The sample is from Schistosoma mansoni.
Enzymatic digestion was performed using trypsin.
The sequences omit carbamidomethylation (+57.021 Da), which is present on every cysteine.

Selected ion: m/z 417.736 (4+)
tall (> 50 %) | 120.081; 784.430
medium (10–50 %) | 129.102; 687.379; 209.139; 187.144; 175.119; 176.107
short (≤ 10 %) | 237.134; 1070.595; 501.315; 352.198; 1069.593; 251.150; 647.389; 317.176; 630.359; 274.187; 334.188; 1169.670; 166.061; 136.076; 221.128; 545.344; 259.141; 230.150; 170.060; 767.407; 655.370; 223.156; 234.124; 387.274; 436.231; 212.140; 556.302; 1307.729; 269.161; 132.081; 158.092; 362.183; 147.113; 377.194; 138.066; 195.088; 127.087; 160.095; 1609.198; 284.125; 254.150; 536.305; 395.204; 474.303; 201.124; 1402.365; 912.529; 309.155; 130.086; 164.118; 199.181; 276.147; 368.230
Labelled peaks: 175.119 y1 +R | 274.187 y2 +V | 387.274 y3 +I | 501.315 y4 +N | 630.359 y5 +E | 687.379 y6 +G | 784.430 y7 +P | 912.529 y8 +K | 1070.595 y10 +GT | 1169.670 y11 +V | 158.092 y1-NH3 | 767.407 y7-NH3 | 221.128 a2 | 209.139 HV-CO internal | 212.140 TK-H2O internal | 223.156 IH-CO internal | 230.150 TK internal | 237.134 HV internal | 251.150 IH internal | 284.125 PGE internal | 334.188 TIH-H2O internal | 352.198 TIH internal | 395.204 HVGT internal | 120.081 immonium F
Peptide call: FTIHVGTKPGENIVR
Est. probability: 0.99
Calculated mass: 1666.9155 Da | Cleavages seen: 10 of 14 | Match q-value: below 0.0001 | Species: Schistosoma mansoni | Neutral mass: 1666.915 Da | Order taken from the database: F1-H4, G6-T7